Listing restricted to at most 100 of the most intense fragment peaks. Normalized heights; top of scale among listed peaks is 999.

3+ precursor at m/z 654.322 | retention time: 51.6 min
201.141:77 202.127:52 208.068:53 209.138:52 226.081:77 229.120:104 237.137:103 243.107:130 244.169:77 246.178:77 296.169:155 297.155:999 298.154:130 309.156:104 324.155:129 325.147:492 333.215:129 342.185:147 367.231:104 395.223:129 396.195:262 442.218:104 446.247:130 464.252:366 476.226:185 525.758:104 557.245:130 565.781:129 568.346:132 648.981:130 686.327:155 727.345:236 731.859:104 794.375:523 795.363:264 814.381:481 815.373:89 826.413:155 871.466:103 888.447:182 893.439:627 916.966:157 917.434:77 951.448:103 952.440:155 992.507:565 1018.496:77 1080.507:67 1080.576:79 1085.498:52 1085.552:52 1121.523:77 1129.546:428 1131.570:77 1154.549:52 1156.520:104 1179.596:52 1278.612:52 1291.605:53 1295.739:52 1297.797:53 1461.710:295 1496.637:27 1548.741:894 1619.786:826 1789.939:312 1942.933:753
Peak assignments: 246.178 is y2, 333.215 is y3, 464.252 is y4, 794.375 is y7, 893.439 is y8, 992.507 is y9, 1129.546 is y10, 1461.710 is y13, 1548.741 is y14, 1619.786 is y15, 888.447 is y17++, 916.966 is y18++, 243.107 is b3, 446.247 is y4-H2O, 226.081 is b3-NH3, 325.147 is b4-NH3, 396.195 is b5-NH3, 686.327 is b8-H2O, 814.381 is b9-H2O, 815.373 is b9-NH3, 951.448 is b10-H2O, 952.440 is b10-NH3, 476.226 is b10-H2O++, 525.758 is b11-H2O++
Leading candidate: QGGVASGFQHVVTNDMSVK - 99%
PTMs: none
Molecular formula: C83H133N25O28S
Intensity explained: 55%
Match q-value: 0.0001
Order not shown by the fragments: G7-Q9, T13-D15, V18-K19

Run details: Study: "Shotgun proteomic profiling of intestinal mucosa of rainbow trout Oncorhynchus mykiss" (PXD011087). Source species: Oncorhynchus mykiss. Experimental condition: material: posterior intestinal mucosa; treatment: mock exposure (sterile tryptic soya broth); time: 3 days post exposure; extract: FASP tryptic digest. Protein digestion was performed with trypsin. For these measurements the instrument was TripleTOF 5600.